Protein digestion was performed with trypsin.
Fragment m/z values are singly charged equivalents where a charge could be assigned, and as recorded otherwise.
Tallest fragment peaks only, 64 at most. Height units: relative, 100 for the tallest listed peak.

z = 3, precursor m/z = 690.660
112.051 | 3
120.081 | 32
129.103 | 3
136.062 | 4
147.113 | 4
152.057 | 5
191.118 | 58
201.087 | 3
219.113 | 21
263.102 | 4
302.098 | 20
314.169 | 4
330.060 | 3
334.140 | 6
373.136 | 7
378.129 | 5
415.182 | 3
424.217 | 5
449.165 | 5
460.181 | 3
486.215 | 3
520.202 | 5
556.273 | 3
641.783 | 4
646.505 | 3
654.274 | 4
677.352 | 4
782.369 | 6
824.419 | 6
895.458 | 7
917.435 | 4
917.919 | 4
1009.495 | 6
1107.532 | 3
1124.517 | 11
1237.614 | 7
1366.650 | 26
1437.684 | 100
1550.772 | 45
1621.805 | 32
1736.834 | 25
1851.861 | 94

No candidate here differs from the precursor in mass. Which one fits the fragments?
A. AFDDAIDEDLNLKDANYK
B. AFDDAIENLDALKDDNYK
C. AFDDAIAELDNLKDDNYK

It's C: AFDDAIAELDNLKDDNYK.

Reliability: 99%
Explained peaks: 120.081 imm(F), 129.103 y1-H2O, 147.113 y1, 191.118 a2, 201.087 internal AE, 219.113 b2, 263.102 internal FD, 302.098 internal DDA, 314.169 internal IAE, 334.140 b3, 378.129 internal FDD, 415.182 internal DDAI, 424.217 y3, 449.165 b4, 520.202 b5, 654.274 y5, 782.369 y6, 895.458 y7, 917.435 y16-H2O++, 917.919 y16-NH3++, 1009.495 y8, 1124.517 y9, 1237.614 y10, 1366.650 y11, 1437.684 y12, 1550.772 y13, 1621.805 y14, 1736.834 y15, 1851.861 y16